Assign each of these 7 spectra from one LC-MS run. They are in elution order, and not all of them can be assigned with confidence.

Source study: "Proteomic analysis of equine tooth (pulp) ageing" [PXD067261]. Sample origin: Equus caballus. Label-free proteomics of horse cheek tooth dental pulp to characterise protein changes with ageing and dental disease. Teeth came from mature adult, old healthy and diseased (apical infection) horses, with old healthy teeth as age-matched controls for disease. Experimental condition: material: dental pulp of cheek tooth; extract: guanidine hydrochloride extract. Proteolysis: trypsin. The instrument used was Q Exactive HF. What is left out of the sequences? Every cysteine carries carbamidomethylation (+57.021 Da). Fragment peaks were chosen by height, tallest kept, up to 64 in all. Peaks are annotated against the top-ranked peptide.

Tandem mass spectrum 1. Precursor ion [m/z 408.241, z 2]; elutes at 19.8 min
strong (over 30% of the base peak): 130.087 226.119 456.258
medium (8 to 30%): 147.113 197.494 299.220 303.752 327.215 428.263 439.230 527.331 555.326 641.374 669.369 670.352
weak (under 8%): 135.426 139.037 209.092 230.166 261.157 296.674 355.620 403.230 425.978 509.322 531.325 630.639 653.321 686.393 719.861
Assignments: y1 = 147.113 | y2 = 261.157 | b3 = 327.215 | b4 = 456.258 | b5 = 555.326 | b6 = 669.369 | y1-NH3 = 130.087 | b4-NH3 = 439.230 | a3 = 299.220 | a4 = 428.263 | a5 = 527.331 | a6 = 641.374
Likeliest peptide: RGLEVNK
Confidence in the match: 0.75
Competing matches: something else, 0.25

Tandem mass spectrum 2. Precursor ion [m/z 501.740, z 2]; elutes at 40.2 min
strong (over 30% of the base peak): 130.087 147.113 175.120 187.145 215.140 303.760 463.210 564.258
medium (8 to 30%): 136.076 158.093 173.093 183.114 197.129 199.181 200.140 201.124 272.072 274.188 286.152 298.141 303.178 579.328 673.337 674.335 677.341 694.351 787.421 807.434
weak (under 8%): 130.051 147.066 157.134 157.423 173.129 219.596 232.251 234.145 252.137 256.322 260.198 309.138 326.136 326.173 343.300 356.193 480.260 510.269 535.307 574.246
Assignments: y1 = 175.120 | y2 = 303.178 | y3 = 463.210 | y5 = 673.337 | y1-NH3 = 158.093 | y2-NH3 = 286.152 | a2 = 173.093
Likeliest peptide: EAEPLCQR
Confidence in the match: 0.60
Competing matches: something else, 0.40

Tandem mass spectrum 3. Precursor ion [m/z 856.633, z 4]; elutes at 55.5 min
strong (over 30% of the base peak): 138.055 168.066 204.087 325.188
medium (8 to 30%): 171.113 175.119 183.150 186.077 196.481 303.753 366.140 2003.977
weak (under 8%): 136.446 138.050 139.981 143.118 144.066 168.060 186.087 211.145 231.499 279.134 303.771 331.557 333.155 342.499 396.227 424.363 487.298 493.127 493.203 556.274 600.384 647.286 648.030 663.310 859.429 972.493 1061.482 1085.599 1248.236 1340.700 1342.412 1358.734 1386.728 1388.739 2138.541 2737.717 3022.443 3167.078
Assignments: -
Likeliest peptide: no reliable match

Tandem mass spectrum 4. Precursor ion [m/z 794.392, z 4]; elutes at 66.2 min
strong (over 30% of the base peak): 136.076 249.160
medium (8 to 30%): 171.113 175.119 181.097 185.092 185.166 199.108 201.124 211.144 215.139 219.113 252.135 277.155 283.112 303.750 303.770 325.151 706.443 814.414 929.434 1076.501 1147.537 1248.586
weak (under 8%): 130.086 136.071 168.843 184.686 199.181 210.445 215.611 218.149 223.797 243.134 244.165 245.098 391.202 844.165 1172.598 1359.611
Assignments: -
Likeliest peptide: no peptide assigned

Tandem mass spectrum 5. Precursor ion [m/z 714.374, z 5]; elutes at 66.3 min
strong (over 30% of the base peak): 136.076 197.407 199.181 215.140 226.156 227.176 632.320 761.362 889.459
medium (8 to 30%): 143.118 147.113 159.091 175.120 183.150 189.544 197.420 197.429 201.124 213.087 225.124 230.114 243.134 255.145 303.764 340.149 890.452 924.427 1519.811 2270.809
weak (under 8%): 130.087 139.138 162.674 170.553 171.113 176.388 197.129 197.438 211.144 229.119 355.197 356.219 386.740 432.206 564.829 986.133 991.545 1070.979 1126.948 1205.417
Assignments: -
Likeliest peptide: unknown

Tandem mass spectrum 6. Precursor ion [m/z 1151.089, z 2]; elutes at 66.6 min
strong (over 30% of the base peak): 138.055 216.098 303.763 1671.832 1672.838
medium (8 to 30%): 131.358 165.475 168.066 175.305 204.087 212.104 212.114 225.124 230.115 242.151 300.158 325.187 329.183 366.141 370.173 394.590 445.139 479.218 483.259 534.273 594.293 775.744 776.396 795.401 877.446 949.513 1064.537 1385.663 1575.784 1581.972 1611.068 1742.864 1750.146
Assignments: -
Likeliest peptide: unidentified
Some peaks fit a peptide that may have been co-isolated: SQLQTAPPEWTALTEIQQMK (2+, m/z 1150.59): b2 = 216.098 | b3 = 329.183 | y4 = 534.273 | y6 = 776.396 | y7 = 877.446 | y14 = 1671.832

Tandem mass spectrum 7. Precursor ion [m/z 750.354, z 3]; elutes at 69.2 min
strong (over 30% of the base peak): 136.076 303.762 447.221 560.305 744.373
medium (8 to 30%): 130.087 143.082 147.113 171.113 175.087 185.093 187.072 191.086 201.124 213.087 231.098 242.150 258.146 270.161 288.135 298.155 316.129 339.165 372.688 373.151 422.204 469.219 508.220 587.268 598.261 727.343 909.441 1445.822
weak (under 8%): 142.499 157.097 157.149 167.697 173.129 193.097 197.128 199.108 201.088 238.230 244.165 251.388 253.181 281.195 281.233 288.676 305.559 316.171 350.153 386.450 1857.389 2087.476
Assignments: -
Likeliest peptide: no peptide assigned